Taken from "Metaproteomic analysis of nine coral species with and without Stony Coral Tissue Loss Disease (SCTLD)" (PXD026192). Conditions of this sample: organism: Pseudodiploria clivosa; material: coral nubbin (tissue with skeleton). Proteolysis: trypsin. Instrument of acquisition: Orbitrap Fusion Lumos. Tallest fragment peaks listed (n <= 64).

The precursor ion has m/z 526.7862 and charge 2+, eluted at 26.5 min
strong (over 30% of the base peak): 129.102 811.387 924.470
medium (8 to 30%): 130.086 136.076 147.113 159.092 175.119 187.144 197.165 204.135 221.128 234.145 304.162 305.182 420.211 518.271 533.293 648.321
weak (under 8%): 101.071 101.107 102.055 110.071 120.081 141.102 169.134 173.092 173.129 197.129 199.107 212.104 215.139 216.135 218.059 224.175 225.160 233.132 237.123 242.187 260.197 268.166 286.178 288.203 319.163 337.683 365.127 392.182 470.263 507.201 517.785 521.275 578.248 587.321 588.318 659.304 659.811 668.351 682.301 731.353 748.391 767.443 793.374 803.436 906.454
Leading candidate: KLYDIDASK 99%
Molecular formula: C47H77N11O16 | Share of listed intensity explained: 61% | Cleavages seen: 8 of 8 | Observed mass: 1051.558 Da
Annotated peaks: a1 (101.107), y1-H2O (129.102), y1-NH3 (130.086), imm(Y) (136.076), y1 (147.113), y2-H2O (216.135), b2-H2O (224.175), b2-NH3 (225.160), y2 (234.145), b2 (242.187), y3 (305.182), internal LYD (392.182), y4 (420.211), parent-H2O++ (517.785), parent-NH3++ (518.271), y5 (533.293), y6 (648.321), b6 (748.391), y7-H2O (793.374), y7 (811.387), b8 (906.454), y8 (924.470)